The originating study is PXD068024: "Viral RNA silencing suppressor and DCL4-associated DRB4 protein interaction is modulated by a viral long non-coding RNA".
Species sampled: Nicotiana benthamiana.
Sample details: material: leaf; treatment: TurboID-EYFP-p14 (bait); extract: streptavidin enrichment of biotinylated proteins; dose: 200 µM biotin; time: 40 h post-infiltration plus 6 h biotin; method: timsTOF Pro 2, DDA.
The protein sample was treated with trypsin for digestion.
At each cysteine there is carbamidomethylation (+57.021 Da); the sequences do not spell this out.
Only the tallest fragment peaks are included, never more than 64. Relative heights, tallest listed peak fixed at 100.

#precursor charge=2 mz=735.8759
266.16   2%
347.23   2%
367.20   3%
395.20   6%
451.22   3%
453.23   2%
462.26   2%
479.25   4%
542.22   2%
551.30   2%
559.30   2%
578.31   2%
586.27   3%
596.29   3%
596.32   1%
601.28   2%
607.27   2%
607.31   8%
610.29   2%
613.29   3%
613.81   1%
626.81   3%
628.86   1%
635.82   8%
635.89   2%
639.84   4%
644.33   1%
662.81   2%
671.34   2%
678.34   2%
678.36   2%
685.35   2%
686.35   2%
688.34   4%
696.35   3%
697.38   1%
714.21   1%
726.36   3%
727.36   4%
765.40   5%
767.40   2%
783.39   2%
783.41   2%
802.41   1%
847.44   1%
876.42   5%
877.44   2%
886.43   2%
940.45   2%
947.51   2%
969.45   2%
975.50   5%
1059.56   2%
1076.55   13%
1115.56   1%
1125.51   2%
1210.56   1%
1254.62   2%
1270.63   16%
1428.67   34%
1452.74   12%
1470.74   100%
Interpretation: TVGHTVTSPEDTVK
Confidence: 0.99
Other possibilities: n/a
PTMs: none
Intensity explained: 61%
Bonds covered: 11 of 13
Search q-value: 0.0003
Order taken from the database: T7-S8, P9-E10
Fragment ions: {"347.23": "y3", "395.20": "b4", "462.26": "y4", "479.25": "y9-H2O 2+", "607.31": "y11 2+", "613.29": "b12 2+", "626.81": "y12-H2O 2+", "635.82": "y12 2+", "662.81": "b13 2+", "678.36": "b7-H2O", "685.35": "y13 2+", "688.34": "y6", "727.36": "parent-NH3 2+", "765.40": "b8-H2O", "783.41": "b8", "876.42": "y8", "975.50": "y9", "1076.55": "y10", "1270.63": "y12", "1470.74": "parent"}